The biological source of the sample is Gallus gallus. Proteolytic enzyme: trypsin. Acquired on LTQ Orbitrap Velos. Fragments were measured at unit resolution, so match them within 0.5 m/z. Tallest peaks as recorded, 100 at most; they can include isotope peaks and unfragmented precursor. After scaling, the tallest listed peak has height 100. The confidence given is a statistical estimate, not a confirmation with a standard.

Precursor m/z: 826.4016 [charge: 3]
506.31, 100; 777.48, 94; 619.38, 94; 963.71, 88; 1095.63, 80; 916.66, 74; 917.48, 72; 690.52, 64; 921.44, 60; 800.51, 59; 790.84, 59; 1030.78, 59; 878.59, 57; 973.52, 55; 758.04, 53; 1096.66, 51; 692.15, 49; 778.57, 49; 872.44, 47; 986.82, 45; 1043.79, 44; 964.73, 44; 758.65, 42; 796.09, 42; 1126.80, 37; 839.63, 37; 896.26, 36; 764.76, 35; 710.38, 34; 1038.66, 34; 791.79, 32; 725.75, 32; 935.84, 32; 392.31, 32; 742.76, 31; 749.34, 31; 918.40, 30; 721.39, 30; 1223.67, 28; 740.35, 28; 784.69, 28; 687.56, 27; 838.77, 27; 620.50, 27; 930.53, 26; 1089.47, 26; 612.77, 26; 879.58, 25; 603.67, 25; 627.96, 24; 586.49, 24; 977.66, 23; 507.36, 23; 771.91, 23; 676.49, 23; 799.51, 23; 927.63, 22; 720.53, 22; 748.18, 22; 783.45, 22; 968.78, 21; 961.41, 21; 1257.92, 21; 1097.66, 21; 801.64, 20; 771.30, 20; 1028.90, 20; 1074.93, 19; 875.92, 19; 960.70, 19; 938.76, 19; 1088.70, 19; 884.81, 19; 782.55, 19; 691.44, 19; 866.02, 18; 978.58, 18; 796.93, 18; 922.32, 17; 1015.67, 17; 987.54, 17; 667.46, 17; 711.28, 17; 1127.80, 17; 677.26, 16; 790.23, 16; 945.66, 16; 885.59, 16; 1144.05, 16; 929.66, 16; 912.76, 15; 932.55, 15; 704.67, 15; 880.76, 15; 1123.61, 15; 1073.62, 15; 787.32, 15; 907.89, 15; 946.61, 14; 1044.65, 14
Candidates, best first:
* TSLGKVTLYYQQGC(cam)TSALNC(cam)GR	99%
Modified residues: carbamidomethylation on C14 and carbamidomethylation on C20
Molecular formula: C104H169N31O35S2
Matched intensity: 46%
Bonds covered: 16 of 21
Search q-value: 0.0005
Protein's organism: Gallus gallus
Identified fragments: y3+ = 392.31 | y4+ = 506.31 | y4+ iso1 = 507.36 | b6+ = 586.49 | y5+ = 619.38 | y5+ iso1 = 620.50 | b11++ = 627.96 | y12++ = 676.49 | b7+ = 687.56 | y6+ = 690.52 | y6+ iso1 = 691.44 | b12++ = 692.15 | b13++ = 720.53 | y13++ = 758.04 | y7+ = 777.48 | y7+ iso1 = 778.57 | b14++ = 800.51 | y14++ = 839.63 | y8+ = 878.59 | y8+ iso1 = 879.58 | y15++ = 896.26 | b9-H2O+ = 945.66 | b9+ = 963.71 | b9+ iso1 = 964.73 | b18++ = 986.82 | y9+ = 1038.66 | b19++ = 1043.79 | y19++ = 1088.70 | y10+ = 1095.63 | y10+ iso1 = 1096.66 | b20++ = 1123.61 | b10+ = 1126.80 | b10+ iso1 = 1127.80 | y11+ = 1223.67